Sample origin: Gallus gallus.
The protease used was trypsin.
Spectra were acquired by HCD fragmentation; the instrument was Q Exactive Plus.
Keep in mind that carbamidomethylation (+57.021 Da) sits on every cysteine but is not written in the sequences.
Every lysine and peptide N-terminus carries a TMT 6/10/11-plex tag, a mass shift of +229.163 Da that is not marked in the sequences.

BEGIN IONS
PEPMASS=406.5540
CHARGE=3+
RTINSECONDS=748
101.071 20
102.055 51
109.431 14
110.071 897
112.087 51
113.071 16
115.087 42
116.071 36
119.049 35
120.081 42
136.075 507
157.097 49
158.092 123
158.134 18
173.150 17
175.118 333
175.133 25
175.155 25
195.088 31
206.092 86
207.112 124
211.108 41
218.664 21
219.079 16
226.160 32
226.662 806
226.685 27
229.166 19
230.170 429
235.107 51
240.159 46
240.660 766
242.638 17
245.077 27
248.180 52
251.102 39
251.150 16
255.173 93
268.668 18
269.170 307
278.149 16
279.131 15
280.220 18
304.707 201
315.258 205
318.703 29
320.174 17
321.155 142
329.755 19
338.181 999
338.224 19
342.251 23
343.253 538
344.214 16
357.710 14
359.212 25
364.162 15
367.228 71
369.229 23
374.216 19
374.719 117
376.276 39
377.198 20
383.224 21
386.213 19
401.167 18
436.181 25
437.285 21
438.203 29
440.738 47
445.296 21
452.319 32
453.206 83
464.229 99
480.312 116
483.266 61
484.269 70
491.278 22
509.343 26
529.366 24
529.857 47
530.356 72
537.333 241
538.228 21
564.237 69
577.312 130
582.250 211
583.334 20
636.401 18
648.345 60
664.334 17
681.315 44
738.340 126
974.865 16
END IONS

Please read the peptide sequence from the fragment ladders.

For the precursor at m/z 406.5540 in charge state 3+, the neutral mass is 1216.640 Da.

y ladder (C-terminus first), start = water + proton (19.018):
y1 175.118: +156.100 = R
y2 338.181: +163.063 = Y
y3 453.206: +115.025 = D
y4 582.250: +129.044 = E
y5 681.315: +99.065 = V
y6 738.340: +57.025 = G
Beyond the last y ion, up to the whole peptide (MH+): 479.31 = possibly H + L/I, after taking off the terminal +229.16 (order not shown)

For the b series, read from the N-terminus and start from a proton (1.007):
b1 343.253: +342.246 = L/I with the terminal +229.16
b2 480.312: +137.059 = H
b3 537.333: +57.021 = G
b4 636.401: +99.068 = V

Matched peptide: LHGVEDYR. Calculated mass: 1216.640 Da. The mass differences alone cannot distinguish L from I.

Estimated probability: 99%
Fragment assignments: 102.055: imm(E), 110.071: imm(H), 112.087: imm(R-NH3), 136.075: imm(Y), 157.097: internal GV, 158.092: y1-NH3, 175.118: y1, 195.088: internal HG, 230.170: tag ion, 240.660: b2++, 245.077: internal ED, 269.170: b3++, 315.258: a1, 318.703: b4++, 320.174: y2-H2O, 321.155: y2-NH3, 338.181: y2, 343.253: b1, 374.216: b5-H2O++, 383.224: b5++, 401.167: internal GVED, 436.181: y3-NH3, 438.203: y7++, 440.738: b6++, 452.319: a2, 453.206: y3, 480.312: b2, 509.343: a3, 537.333: b3, 564.237: y4-H2O, 582.250: y4, 636.401: b4, 681.315: y5, 738.340: y6